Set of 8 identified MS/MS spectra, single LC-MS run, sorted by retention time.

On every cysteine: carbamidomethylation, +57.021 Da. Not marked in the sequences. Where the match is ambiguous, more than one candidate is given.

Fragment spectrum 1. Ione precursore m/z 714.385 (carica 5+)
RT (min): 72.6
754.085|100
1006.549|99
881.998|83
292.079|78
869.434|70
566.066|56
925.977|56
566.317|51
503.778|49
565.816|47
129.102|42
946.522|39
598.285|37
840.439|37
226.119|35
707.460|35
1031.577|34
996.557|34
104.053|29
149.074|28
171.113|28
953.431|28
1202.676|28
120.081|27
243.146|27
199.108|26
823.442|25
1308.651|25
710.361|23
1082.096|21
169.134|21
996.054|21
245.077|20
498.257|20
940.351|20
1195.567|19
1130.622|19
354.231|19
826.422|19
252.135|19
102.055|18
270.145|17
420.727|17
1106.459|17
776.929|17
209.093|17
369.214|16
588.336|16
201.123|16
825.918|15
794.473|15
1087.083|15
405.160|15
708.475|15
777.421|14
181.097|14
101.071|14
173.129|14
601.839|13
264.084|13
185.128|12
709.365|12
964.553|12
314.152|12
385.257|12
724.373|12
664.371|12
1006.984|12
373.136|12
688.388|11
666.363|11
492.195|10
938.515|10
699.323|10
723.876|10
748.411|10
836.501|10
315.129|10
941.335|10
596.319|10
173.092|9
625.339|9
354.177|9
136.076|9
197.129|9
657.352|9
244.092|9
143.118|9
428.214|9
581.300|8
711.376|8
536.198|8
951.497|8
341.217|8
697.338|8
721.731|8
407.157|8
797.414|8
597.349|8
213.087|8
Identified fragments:
754.085,y20³⁺
881.998,y15²⁺
946.522,y16²⁺
598.285,b10²⁺
226.119,b2-NH3
707.460,y6
1031.577,y18²⁺
996.557,y17²⁺+i
104.053,immonium M
243.146,b2
823.442,b7
1308.651,b11
710.361,b6
1082.096,y19²⁺
996.054,y17²⁺
498.257,internal PTAVE
1195.567,b10
1130.622,y20²⁺
354.231,y6²⁺
252.135,internal PTA-H2O
102.055,immonium E
270.145,internal PTA
776.929,y13²⁺
369.214,internal PTAV
588.336,y15³⁺
101.071,immonium Q
709.365,internal PQQNLQ
964.553,y8
385.257,y3
664.371,y17³⁺
373.136,internal QED
836.501,y7
596.319,b5
354.177,internal PQQ
581.300,internal PQQNL
951.497,b8
721.731,y19³⁺
597.349,y10²⁺
Hits:
1) NKPQQNLQEDLPTAVEPLMEVTKQEPPKPLR: 0.99
Formula: C156H259N43O50S
Cleavages seen: 18 of 30
Order taken from the database: N1-K2, P3-Q5, E9-D10, P17-L18, M19-V21, T22-K23, P26-K28, P29-R31

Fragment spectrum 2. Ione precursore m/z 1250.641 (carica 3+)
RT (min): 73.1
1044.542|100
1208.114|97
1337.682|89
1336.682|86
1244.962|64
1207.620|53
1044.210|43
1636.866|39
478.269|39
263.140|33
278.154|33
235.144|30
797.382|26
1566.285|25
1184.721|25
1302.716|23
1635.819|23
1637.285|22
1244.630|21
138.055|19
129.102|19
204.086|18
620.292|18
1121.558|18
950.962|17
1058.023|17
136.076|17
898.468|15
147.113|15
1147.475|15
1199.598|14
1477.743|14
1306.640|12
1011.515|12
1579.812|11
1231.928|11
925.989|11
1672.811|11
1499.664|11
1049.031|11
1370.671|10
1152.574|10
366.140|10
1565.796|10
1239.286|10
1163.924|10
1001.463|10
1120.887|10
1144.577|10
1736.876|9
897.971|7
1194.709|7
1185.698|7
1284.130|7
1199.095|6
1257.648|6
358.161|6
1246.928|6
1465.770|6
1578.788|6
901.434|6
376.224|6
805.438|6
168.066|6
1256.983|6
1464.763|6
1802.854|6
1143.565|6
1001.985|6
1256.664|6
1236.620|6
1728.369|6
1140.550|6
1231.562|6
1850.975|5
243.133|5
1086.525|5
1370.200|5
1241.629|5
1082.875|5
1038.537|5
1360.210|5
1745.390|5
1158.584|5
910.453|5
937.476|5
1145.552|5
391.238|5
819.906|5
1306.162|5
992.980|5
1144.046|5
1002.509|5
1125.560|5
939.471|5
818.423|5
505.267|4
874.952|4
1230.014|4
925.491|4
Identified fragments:
1208.114,b21²⁺+i
1337.682,y12+i
1336.682,y12
1244.962,parent-NH3³⁺
1207.620,b21²⁺
478.269,y4
263.140,b2
278.154,y2
235.144,a2
797.382,y7
1566.285,y28²⁺+i
1635.819,y15
1244.630,parent-H2O³⁺
129.102,y1-H2O
620.292,b5
950.962,b16²⁺
1058.023,b18²⁺
136.076,immonium Y
147.113,y1
1147.475,b10
1199.598,b21-NH3²⁺+i
1011.515,y9
1049.031,b18-H2O²⁺
1565.796,y28²⁺
1736.876,b31²⁺
1199.095,b21-NH3²⁺
358.161,internal LED
1465.770,y13+i
1578.788,y14
901.434,b15²⁺
376.224,b3
1464.763,y13
1143.565,b20²⁺
1728.369,b31-NH3²⁺
1140.550,y10
243.133,internal LE
1086.525,b19²⁺
1370.200,b24²⁺
910.453,y8
391.238,y3
992.980,b17-NH3²⁺
1125.560,y30³⁺
818.423,y15²⁺
505.267,b4
874.952,y16²⁺
925.491,y17²⁺
Hits:
1) YVLEDGPEEDRKEQIVTIGNKPVETIGFDSIMK: 0.99
Formula: C165H265N41O56S
Cleavages seen: 20 of 32
Order taken from the database: Y1-V2, G6-D10, R11-I15, P22-V23, G27-D29

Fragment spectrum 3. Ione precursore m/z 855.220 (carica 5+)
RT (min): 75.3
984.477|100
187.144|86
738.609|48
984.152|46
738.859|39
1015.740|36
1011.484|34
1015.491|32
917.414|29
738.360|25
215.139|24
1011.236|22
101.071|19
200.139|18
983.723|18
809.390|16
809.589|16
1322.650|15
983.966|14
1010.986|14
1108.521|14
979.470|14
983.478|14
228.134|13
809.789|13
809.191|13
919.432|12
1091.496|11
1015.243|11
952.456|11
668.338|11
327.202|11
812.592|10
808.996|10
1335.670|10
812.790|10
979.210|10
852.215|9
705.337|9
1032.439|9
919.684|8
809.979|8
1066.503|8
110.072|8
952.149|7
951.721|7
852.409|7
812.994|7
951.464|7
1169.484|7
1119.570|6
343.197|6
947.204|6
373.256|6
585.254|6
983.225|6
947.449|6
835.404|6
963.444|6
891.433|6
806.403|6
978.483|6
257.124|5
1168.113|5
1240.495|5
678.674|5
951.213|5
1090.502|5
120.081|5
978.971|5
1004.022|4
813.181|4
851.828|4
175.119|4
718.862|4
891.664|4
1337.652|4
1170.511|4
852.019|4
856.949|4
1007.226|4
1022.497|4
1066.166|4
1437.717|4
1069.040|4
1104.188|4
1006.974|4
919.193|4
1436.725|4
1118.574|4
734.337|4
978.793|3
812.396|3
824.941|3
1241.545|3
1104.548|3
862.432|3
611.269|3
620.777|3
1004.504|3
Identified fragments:
984.477,y26³⁺+i
187.144,a2
984.152,y26³⁺
917.414,y8
215.139,b2
101.071,immonium Q
1322.650,b11
979.470,y17²⁺
919.432,y24³⁺
812.592,y35⁵⁺+i
812.790,y35⁵⁺+2i
705.337,y6
1032.439,y9
1066.503,y28³⁺+i
110.072,immonium H
812.994,y35⁵⁺+3i
1169.484,y10
343.197,b3
373.256,y3
585.254,y10²⁺
978.483,b25³⁺
120.081,immonium F
175.119,y1
1022.497,y27³⁺
1066.166,y28³⁺
734.337,y13²⁺
812.396,y35⁵⁺
620.777,y11²⁺
Hits:
1) TLQQQINHIMDPPGKNRDVEETLFQVAHDPDCGDVVR: 0.90
Formula: C181H287N55O61S2
Cleavages seen: 16 of 36
Order taken from the database: T1-L2, Q4-I9, G14-E20, E21-F24, P30-D31, C32-D34

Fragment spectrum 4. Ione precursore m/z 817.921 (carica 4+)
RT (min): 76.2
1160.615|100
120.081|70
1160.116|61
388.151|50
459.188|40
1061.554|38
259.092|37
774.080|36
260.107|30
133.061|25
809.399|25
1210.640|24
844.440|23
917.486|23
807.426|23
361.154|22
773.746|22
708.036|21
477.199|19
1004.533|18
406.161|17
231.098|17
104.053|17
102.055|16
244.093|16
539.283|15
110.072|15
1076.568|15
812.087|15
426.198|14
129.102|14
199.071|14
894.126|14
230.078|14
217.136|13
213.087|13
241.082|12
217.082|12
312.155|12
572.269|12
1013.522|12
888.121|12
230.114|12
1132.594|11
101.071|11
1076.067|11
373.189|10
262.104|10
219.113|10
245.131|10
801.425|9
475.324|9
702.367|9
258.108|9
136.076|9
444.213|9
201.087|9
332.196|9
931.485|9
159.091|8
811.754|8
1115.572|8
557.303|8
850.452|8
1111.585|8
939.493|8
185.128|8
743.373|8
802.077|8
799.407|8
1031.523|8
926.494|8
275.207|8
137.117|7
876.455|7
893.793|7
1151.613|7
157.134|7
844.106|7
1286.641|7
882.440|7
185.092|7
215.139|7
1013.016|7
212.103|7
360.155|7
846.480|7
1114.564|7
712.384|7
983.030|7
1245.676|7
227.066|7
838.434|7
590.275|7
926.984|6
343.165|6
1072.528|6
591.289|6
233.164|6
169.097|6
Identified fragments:
1160.615,y21²⁺+i
120.081,immonium F
1160.116,y21²⁺
388.151,b3-H2O
459.188,b4-H2O
259.092,b2
774.080,y21³⁺+i
260.107,internal MQ
1210.640,y22²⁺
917.486,y16-H2O²⁺
807.426,y22³⁺
361.154,internal MQT
773.746,y21³⁺
477.199,b4
1004.533,y9
406.161,b3
231.098,a2
104.053,immonium M
102.055,a1
244.093,internal QD
1076.568,y19²⁺+i
129.102,y1-H2O
894.126,y24³⁺+i
217.136,internal IM-CO
241.082,b2-H2O
572.269,b5-H2O
230.114,internal QT
1132.594,y10
101.071,immonium Q
1076.067,y19²⁺
373.189,internal IMQ
219.113,internal FA
245.131,internal IM
475.324,y4
258.108,internal AGE
136.076,immonium Y
332.196,internal FAI
931.485,y25³⁺
1115.572,y10-NH3
1111.585,y20²⁺
185.128,internal AI
926.494,y16²⁺
275.207,y2
893.793,y24³⁺
157.134,internal AI-CO
212.103,internal QT-H2O
983.030,y17²⁺
1245.676,y11
590.275,b5
169.097,internal PA
Hits:
1) EEFAIMQTPAGELYDKSIIQSAQQDSIKK: 0.99
Formula: C143H230N36O49S
Cleavages seen: 15 of 28
Order taken from the database: M6-Q7, G11-E12, Y14-I18, S21-D25, S26-I27

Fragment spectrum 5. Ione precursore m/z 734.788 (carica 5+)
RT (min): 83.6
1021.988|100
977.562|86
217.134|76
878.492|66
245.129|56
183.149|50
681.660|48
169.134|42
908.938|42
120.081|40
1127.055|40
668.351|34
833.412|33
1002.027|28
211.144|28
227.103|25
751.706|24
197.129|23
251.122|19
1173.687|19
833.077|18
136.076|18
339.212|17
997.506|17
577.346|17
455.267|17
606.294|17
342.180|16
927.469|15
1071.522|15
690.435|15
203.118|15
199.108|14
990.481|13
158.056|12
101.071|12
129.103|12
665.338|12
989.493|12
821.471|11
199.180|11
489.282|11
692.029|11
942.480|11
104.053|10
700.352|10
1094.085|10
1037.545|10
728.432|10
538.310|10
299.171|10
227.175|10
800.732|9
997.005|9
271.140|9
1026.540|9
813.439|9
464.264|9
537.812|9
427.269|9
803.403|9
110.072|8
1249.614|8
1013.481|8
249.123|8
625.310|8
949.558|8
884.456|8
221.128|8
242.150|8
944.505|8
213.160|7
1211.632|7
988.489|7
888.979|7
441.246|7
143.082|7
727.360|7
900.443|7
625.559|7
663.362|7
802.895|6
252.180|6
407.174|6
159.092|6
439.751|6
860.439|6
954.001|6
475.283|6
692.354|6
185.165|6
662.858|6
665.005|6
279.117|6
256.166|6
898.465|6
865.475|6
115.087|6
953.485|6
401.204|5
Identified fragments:
1021.988,y18²⁺
977.562,b10
878.492,b9
681.660,y18³⁺
908.938,y16²⁺
120.081,immonium F
1127.055,y20²⁺
833.412,y22³⁺+i
751.706,y20³⁺
1173.687,b12
833.077,y22³⁺
577.346,b6
455.267,internal PFPI
606.294,y16³⁺
342.180,internal PFP
690.435,b7
101.071,immonium Q
129.103,y1-H2O
821.471,b8
489.282,b10²⁺
104.053,immonium M
728.432,y6
538.310,b11²⁺+i
800.732,y21³⁺
464.264,b5
537.812,b11²⁺
803.403,y14²⁺+i
110.072,immonium H
1013.481,y18-NH3²⁺
802.895,y14²⁺
439.751,b9²⁺
898.465,y24³⁺
Hits:
1) AVVHGILMGVPVPFPIPEPDGCKSGINCPIQKDK: 0.90
Formula: C164H265N43O46S3
Cleavages seen: 14 of 33
Order taken from the database: A1-G5, P15-I16, P17-E18, P19-D20, G21-C28, P29-K34

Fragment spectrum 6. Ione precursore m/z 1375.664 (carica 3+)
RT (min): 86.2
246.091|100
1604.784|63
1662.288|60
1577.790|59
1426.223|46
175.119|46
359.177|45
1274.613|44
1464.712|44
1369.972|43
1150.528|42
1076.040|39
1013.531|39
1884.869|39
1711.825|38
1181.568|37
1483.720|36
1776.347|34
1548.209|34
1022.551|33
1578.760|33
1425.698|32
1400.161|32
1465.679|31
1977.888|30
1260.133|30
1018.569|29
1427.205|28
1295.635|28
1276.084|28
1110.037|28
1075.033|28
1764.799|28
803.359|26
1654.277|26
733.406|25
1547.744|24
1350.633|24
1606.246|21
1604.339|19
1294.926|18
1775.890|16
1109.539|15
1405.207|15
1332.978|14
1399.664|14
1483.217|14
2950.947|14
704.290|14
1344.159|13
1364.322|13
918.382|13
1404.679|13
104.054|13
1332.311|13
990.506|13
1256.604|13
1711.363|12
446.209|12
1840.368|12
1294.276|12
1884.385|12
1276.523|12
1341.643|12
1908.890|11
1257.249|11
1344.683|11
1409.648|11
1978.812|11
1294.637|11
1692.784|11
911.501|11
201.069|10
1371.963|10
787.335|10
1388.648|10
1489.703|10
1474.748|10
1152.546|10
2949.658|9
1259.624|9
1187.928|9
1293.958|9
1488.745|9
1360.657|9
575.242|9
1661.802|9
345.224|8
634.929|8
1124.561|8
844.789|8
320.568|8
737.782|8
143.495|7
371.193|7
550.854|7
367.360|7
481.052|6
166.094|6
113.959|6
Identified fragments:
246.091,b2
1577.790,y14
175.119,y1
359.177,b3
1274.613,b23²⁺
1464.712,y13
1369.972,parent-NH3³⁺
1150.528,y10
1181.568,b21²⁺
1483.720,y27²⁺+i
1425.698,y26²⁺
1110.037,b19²⁺+i
1075.033,y20²⁺
1764.799,b15
803.359,b7
733.406,y7
1547.744,y28²⁺
1350.633,y12
1775.890,y32²⁺
1109.539,b19²⁺
1483.217,y27²⁺
704.290,b6
1344.159,y25²⁺
918.382,b8
104.054,immonium M
990.506,y9
1711.363,y31²⁺
446.209,b4
1840.368,y33²⁺
1294.637,y24²⁺
1692.784,y15
1293.958,y35³⁺
575.242,b5
1661.802,y30²⁺
345.224,y3
Hits:
1) MNLSEEVDLEDYVARPDKISGADINSICQESGMLAVR: 0.99
Formula: C172H282N48O63S3
Cleavages seen: 25 of 36
Order taken from the database: M1-N2, A14-R15, P16-D17, K18-I19, S20-G21, S26-I27, Q29-E30, S31-L34, A35-V36

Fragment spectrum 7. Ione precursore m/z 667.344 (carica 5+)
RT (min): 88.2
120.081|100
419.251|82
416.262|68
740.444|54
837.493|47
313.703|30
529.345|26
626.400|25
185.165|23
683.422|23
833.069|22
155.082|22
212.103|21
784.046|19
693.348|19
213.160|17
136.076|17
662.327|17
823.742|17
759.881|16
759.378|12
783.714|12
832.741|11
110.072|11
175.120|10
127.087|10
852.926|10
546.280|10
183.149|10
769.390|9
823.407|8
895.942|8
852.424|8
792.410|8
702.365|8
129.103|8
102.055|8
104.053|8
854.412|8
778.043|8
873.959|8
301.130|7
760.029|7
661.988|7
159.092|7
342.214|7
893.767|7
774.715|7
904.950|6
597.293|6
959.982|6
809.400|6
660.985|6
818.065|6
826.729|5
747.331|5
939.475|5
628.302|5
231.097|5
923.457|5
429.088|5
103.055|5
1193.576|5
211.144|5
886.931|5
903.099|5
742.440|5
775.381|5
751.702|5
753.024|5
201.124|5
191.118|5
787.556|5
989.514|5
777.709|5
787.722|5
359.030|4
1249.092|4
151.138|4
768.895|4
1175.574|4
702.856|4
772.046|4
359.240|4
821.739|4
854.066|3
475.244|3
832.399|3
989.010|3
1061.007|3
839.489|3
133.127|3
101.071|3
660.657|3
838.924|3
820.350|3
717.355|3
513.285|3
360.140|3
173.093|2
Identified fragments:
120.081,immonium F
419.251,y9²⁺
416.262,y4
740.444,y8
837.493,y9
313.703,y6²⁺
529.345,y5
626.400,y6
185.165,a2
683.422,y7
833.069,b20³⁺+i
155.082,internal PG
212.103,internal PGG
784.046,b19³⁺+i
693.348,b11-H2O²⁺
213.160,b2
136.076,immonium Y
759.881,b12²⁺+i
759.378,b12²⁺
783.714,b19³⁺
832.741,b20³⁺
110.072,immonium H
175.120,y1
127.087,internal PG-CO
852.926,b13²⁺+i
183.149,internal PL-CO
895.942,b14²⁺
852.424,b13²⁺
702.365,b11²⁺
102.055,immonium E
301.130,internal YH
760.029,b18³⁺
159.092,immonium W
342.214,y7²⁺
597.293,b9²⁺
959.982,b15²⁺
628.302,b5
231.097,internal TE
1193.576,b9
211.144,internal PL
886.931,b14-H2O²⁺
903.099,b23³⁺
775.381,b6
1175.574,b9-H2O
359.240,y3
513.285,b4
360.140,internal TEE
Hits:
1) LVYHDFFRDPLNWSKTEEAFPGGPLGALR: 0.99
Formula: C156H226N40O42
Cleavages seen: 20 of 28
Order taken from the database: L1-V2, Y3-H4, F7-D9, P10-L11, T16-E18, A27-L28

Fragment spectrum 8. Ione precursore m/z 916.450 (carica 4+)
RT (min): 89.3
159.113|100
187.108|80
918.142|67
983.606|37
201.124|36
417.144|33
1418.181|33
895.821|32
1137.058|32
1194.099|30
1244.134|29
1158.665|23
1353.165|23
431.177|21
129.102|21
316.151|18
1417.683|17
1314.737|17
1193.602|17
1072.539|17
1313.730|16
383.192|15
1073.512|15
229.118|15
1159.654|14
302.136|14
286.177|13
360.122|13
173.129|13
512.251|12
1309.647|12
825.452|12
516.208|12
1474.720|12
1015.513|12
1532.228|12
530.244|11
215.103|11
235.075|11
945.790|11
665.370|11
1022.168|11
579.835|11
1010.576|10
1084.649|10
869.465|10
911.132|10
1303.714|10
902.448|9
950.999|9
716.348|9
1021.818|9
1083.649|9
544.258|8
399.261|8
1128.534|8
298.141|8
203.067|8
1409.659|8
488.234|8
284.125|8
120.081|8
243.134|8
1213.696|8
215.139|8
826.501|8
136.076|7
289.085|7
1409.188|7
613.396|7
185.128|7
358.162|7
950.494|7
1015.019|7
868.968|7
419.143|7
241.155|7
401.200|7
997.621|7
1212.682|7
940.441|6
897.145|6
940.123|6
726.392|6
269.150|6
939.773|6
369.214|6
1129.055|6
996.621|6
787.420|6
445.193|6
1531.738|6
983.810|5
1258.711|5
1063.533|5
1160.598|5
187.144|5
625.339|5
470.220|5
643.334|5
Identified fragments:
159.113,a2
187.108,b2
1418.181,y25²⁺+i
1137.058,y20²⁺
1194.099,y21²⁺+i
1244.134,y22²⁺
1353.165,y24²⁺
431.177,internal DSLD
129.102,y1-H2O
316.151,internal DSL
1417.683,y25²⁺
1193.602,y21²⁺
1072.539,y19²⁺
383.192,b4-H2O
302.136,internal VDS
286.177,b3
512.251,y4
1309.647,y23²⁺
825.452,y7
1015.513,y18²⁺+i
1532.228,y27²⁺+i
1010.576,y9
869.465,y16²⁺+i
902.448,y24³⁺
950.999,y17²⁺+i
716.348,b7
1128.534,y20-NH3²⁺
298.141,internal DSL-H2O
488.234,b5
284.125,internal VDS-H2O
120.081,immonium F
136.076,immonium Y
1409.188,y25-NH3²⁺
358.162,internal DIE
950.494,y17²⁺
1015.019,y18²⁺
868.968,y16²⁺
401.200,b4
726.392,y6
445.193,internal DIES
1531.738,y27²⁺
1063.533,y19-H2O²⁺
625.339,y5
470.220,b5-H2O
Hits:
1) SVVDSLDIESMTIEDEYSGPKLEDGKVTISFMK: 0.99
Formula: C159H256N36O58S2
Cleavages seen: 21 of 32
Order taken from the database: S1-V2, S18-D24, G25-K26, S30-K33

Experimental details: Sampled organism(s): Homo sapiens. Experimental condition: extract: whole proteome; method: triplex SILAC (light/medium/heavy), basic reversed-phase fractionation, Q Exactive; silac mix: light DMSO, medium lenalidomide 1 uM, heavy lenalidomide 10 uM; fraction: 10. Cleavage enzyme: trypsin. Fragmentation | HCD.